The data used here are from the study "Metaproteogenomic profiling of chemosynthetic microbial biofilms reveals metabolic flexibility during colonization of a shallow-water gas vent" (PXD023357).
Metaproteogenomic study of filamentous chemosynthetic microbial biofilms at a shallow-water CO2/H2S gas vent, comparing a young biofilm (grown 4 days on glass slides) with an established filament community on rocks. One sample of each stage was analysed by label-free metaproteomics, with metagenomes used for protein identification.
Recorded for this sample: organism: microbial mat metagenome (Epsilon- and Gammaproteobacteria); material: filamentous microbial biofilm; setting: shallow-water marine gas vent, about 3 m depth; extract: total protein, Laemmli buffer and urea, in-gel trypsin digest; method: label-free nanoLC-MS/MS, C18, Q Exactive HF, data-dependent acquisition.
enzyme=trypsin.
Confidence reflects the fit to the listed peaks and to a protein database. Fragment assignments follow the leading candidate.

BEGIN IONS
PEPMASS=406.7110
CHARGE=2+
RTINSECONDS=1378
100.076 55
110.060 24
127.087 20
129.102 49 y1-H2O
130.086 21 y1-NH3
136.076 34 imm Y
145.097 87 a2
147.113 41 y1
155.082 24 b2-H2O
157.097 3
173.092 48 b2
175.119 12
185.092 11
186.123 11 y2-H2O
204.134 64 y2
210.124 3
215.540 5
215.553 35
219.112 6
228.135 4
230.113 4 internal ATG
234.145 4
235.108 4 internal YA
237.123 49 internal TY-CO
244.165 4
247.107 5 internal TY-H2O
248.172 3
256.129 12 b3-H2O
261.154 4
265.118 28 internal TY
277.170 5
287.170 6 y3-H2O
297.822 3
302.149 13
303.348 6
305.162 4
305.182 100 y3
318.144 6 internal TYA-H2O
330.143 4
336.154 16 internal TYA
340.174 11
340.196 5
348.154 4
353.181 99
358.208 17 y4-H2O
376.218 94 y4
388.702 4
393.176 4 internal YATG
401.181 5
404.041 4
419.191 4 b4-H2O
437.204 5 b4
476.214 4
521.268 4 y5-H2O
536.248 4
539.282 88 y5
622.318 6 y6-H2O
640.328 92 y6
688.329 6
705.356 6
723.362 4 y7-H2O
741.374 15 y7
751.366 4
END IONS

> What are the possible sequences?
ATTYATGK 0.99

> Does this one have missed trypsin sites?
There are none.